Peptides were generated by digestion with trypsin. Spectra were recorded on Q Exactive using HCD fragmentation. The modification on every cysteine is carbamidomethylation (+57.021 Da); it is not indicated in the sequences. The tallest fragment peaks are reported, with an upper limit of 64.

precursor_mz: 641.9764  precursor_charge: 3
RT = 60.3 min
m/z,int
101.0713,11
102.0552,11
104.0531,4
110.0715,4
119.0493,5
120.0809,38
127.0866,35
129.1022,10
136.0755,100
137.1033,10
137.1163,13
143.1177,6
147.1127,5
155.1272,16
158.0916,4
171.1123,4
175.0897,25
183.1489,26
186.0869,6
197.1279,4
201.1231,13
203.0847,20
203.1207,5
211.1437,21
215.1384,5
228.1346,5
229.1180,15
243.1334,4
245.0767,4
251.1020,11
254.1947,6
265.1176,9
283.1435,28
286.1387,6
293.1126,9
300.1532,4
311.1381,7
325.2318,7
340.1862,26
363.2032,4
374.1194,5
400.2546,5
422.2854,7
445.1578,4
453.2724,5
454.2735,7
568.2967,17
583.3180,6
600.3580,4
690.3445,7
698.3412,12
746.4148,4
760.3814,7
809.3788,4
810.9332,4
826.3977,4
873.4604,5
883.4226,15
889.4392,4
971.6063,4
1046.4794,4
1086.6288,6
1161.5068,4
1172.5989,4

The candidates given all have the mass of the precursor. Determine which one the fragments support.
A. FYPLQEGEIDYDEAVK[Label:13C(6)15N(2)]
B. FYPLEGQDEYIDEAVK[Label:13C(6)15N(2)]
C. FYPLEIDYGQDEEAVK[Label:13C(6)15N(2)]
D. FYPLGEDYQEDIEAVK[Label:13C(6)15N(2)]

Best fit: C

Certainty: 0.99
Fragment matches:
* 101.0713 = imm(Q)
* 102.0552 = imm(E)
* 120.0809 = imm(F)
* 136.0755 = imm(Y)
* 137.1163 = y1-H2O+
* 155.1272 = y1+
* 254.1947 = y2+
* 283.1435 = a2+
* 300.1532 = int. EAV
* 311.1381 = b2+
* 325.2318 = y3+
* 340.1862 = int. PLE
* 374.1194 = int. DEE
* 445.1578 = int. DEEA
* 453.2724 = int. PLEI
* 454.2735 = y4+
* 568.2967 = int. PLEID
* 583.3180 = y5+
* 698.3412 = y6+
* 809.3788 = y7-NH3+
* 826.3977 = y7+
* 883.4226 = y8+
* 1046.4794 = y9+
* 1161.5068 = y10+